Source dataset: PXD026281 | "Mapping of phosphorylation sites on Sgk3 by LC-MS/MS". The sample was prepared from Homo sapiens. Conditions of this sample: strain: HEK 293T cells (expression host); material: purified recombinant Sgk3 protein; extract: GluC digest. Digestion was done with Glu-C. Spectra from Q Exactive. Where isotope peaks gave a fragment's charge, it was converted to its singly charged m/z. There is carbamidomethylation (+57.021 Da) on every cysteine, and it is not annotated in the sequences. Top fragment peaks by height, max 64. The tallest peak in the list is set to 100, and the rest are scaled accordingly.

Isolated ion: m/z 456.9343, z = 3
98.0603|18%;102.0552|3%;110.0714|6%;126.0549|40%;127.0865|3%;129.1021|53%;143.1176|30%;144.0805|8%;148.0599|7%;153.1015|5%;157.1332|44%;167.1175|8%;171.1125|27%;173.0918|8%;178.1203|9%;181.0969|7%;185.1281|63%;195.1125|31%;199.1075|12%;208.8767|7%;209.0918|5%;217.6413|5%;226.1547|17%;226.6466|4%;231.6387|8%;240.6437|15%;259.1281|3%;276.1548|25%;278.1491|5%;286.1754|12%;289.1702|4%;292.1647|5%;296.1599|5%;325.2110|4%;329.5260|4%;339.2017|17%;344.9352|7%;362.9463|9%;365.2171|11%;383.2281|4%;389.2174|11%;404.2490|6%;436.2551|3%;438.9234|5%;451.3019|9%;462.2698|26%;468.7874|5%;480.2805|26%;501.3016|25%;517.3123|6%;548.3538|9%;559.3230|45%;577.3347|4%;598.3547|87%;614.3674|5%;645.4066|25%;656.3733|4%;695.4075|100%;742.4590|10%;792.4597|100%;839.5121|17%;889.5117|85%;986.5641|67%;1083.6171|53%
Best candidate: IATPPPPPPPKKE
Confidence: 99%
Calculated mass: 1367.7813 Da
Intensity explained: 78%
Cleavages seen: 11 of 12
From protein: Stress-induced-phosphoprotein 1 (STIP1, P31948)
Species: Homo sapiens
Residues whose order the peaks leave open: I1-A2
Annotated peaks: y7+ = 792.4597, y6+ = 695.4075, y5+ = 598.3547, y8+ = 889.5117, y9+ = 986.5641, b2+ = 185.1281, y10+ = 1083.6171, b6-H2O+ = 559.3230, a2+ = 157.1332, PP internal = 195.1125, TP-CO internal = 171.1125, b5+ = 480.2805, b5-H2O+ = 462.2698, y4+ = 501.3016, y2+ = 276.1548, PPPPKK internal = 645.4066, PK internal = 226.1547, y6-H2O++ = 339.2017, TP internal = 199.1075, b3+ = 286.1754, b4-H2O+ = 365.2171, PPPP internal = 389.2174, PPKK internal = 451.3019, PPPKK internal = 548.3538, b2-H2O+ = 167.1175, AT internal = 173.0918, y1+ = 148.0599, TP-H2O internal = 181.0969, y3+ = 404.2490, PPPPK internal = 517.3123, PPP internal = 292.1647, TPP-H2O internal = 278.1491, PPPPPK internal = 614.3674, TPP internal = 296.1599, b6+ = 577.3347, b7-H2O+ = 656.3733, b4+ = 383.2281, y2-NH3+ = 259.1281, immonium E = 102.0552, y8-H2O++ = 436.2551